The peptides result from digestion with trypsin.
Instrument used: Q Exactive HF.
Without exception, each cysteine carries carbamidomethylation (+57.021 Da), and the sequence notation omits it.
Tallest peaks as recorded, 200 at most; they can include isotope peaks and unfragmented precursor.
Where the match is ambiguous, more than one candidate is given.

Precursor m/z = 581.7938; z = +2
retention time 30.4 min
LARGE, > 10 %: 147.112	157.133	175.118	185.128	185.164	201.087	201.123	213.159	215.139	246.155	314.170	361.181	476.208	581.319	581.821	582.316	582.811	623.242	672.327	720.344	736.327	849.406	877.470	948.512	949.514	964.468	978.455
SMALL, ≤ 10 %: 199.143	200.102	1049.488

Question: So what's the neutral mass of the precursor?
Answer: Neutral mass: 1161.573 Da; formula: (m/z − 1.00728) × 2.

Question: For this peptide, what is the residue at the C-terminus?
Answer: Residue: arginine (R).

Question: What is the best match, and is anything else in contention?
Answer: IAELLM(ox)DDAR, near certain

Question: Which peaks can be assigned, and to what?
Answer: 157.133 -> a2 | 175.118 -> y1 | 185.128 -> b2 | 201.087 -> internal AE | 246.155 -> y2 | 314.170 -> b3 | 361.181 -> y3 | 476.208 -> y4 | 623.242 -> y5 | 672.327 -> y6-CH4SO | 736.327 -> y6 | 849.406 -> y7 | 978.455 -> y8 | 1049.488 -> y9

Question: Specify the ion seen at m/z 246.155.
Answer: The peak at m/z 246.155 comes from y2, that is, the last 2 residues (AR), charge 1+.